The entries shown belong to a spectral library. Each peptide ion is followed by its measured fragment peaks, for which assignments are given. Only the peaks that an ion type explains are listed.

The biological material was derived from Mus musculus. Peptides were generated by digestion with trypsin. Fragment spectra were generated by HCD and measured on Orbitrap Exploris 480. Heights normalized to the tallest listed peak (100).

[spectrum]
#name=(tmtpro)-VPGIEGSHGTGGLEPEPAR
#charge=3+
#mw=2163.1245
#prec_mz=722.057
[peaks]
158.094 : 7 (y1-NH3)
175.120 : 51 (y1)
195.089 : 17 (HG internal)
305.216 : 12 (whole tag)
326.185 : 22 (y3-NH3)
343.211 : 38 (y3)
376.291 : 25 (a1)
404.286 : 100 (b1)
541.306 : 9 (b8++)
558.361 : 27 (b3)
569.308 : 62 (y5)
610.809 : 13 (y12++)
643.453 : 8 (a4)
671.447 : 16 (b4)
698.352 : 11 (y6)
716.385 : 9 (precursor-NH3+++)
800.491 : 9 (b5)
857.514 : 9 (b6)
868.459 : 10 (y8)
871.934 : 9 (y18-H2O++)
880.941 : 13 (y18++)
925.480 : 26 (y9)
944.545 : 21 (b7)
1026.531 : 19 (y10)
1027.531 : 22 (y10 isotope)
1083.551 : 63 (y11)
1084.554 : 77 (y11 isotope)
1220.613 : 10 (y12)
1364.665 : 7 (y14)
1365.671 : 11 (y14 isotope)
Estimated confidence: very strong, 99%

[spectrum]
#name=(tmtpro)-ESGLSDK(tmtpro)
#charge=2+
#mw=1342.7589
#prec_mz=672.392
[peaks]
305.217 : 48 (whole tag)
406.265 : 25 (a1)
434.260 : 63 (b1)
451.323 : 100 (y1)
521.293 : 26 (b2)
566.349 : 24 (y2)
578.315 : 36 (b3)
653.383 : 46 (y3)
663.402 : 27 (a4)
691.399 : 40 (b4)
766.466 : 17 (y4)
778.432 : 20 (b5)
823.488 : 19 (y5)
893.461 : 86 (b6)
910.524 : 51 (y6)
Estimated confidence: very strong, 99%

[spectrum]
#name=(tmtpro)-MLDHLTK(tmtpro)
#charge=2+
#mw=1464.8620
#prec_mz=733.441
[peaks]
251.152 : 8 (HL internal)
305.215 : 30 (whole tag)
366.179 : 9 (LDH internal)
408.263 : 11 (a1)
436.257 : 37 (b1)
451.322 : 38 (y1)
549.343 : 13 (b2)
552.370 : 48 (y2)
664.369 : 100 (b3)
665.456 : 40 (y3)
773.433 : 15 (a4)
801.430 : 80 (b4)
802.513 : 52 (y4)
886.518 : 8 (a5)
914.514 : 23 (b5)
917.545 : 12 (y5)
1015.561 : 13 (b6)
1030.630 : 10 (y6)
Estimated confidence: very strong, 99%

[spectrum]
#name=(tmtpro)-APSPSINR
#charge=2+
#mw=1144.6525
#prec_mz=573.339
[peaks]
158.094 : 7 (y1-NH3)
175.120 : 63 (y1)
272.137 : 23 (y2-NH3)
280.168 : 8 (PSI-H2O internal)
289.164 : 10 (y2)
298.178 : 6 (PSI internal)
305.216 : 18 (whole tag)
348.259 : 26 (a1)
369.179 : 9 (PSPS internal)
376.254 : 75 (b1)
385.223 : 5 (y3-NH3)
402.249 : 5 (y3)
412.222 : 8 (PSIN internal)
482.264 : 7 (PSPSI internal)
542.329 : 9 (b3-H2O)
560.340 : 41 (b3)
569.309 : 30 (y5-NH3)
586.334 : 21 (y5)
673.369 : 5 (y6)
716.431 : 5 (a5)
726.415 : 14 (b5-H2O)
744.427 : 36 (b5)
752.409 : 8 (y7-H2O)
753.393 : 26 (y7-NH3)
770.421 : 100 (y7)
857.512 : 7 (b6)
Estimated confidence: very strong, 99%

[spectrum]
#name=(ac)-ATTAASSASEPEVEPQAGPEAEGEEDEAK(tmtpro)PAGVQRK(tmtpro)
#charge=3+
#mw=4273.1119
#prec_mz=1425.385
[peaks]
197.093 : 9 (b2-H2O)
199.109 : 6 (EP-CO internal)
215.104 : 6 (b2)
226.120 : 11 (PQ internal)
227.104 : 27 (EP internal)
244.131 : 5 (TAA internal)
297.157 : 7 (PQA internal)
298.141 : 60 (b3-H2O)
305.216 : 7 (whole tag)
316.152 : 23 (b3)
326.172 : 14 (PEV internal)
369.179 : 100 (b4-H2O)
387.189 : 88 (b4)
451.322 : 7 (y1)
455.216 : 23 (EPEV internal)
458.227 : 87 (b5)
527.248 : 17 (b6-H2O)
530.336 : 14 (y7++)
545.259 : 30 (b6)
580.275 : 5 (PQAGPE internal)
607.423 : 5 (y2)
614.281 : 15 (b7-H2O)
680.329 : 5 (PEVEPQ internal)
685.318 : 18 (b8-H2O)
735.483 : 7 (y3)
846.528 : 12 (y10++)
891.575 : 10 (y5)
1059.664 : 63 (y7)
1061.596 : 5 (y14++)
1274.685 : 11 (y18++)
1303.198 : 12 (y19++)
1303.696 : 27 (y19++ isotope)
1338.718 : 9 (y20++)
1442.768 : 8 (y22-NH3++)
1451.272 : 22 (y22++)
1451.772 : 60 (y22++ isotope)
1491.965 : 6 (y8)
1507.286 : 10 (y23-NH3++)
1563.011 : 6 (y9)
1692.052 : 12 (y10)
1693.053 : 14 (y10 isotope)
Estimated confidence: very strong, 99%

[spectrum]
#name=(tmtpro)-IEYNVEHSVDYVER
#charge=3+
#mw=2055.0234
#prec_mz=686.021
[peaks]
136.077 : 44 (imm. Y)
158.094 : 7 (y1-NH3)
175.120 : 52 (y1)
207.089 : 4 (HS-H2O internal)
225.100 : 12 (HS internal)
249.100 : 6 (EH-H2O internal)
267.111 : 8 (EH internal)
278.116 : 9 (YN internal)
287.138 : 7 (y2-NH3)
304.163 : 4 (y2)
305.217 : 8 (whole tag)
390.307 : 7 (a1)
403.234 : 6 (y3)
418.302 : 28 (b1)
439.197 : 4 (HSVD internal)
502.748 : 6 (y8++)
519.352 : 5 (a2)
547.346 : 57 (b2)
566.298 : 100 (y4)
595.318 : 4 (b7++)
595.820 : 5 (b7++ isotope)
638.835 : 5 (b8++)
639.336 : 6 (b8++ isotope)
664.299 : 7 (y5-NH3)
680.349 : 4 (precursor-NH3+++)
681.326 : 49 (y5)
682.415 : 9 (a3)
710.411 : 25 (b3)
780.395 : 14 (y6)
796.462 : 9 (a4)
824.454 : 71 (b4)
867.428 : 35 (y7)
895.531 : 5 (a5)
923.523 : 15 (b5)
1004.487 : 18 (y8)
1024.572 : 4 (a6)
1052.568 : 22 (b6)
1115.522 : 4 (y9-H2O)
1116.517 : 4 (y9-H2O isotope)
1133.532 : 12 (y9)
1134.532 : 12 (y9 isotope)
Estimated confidence: very strong, 99%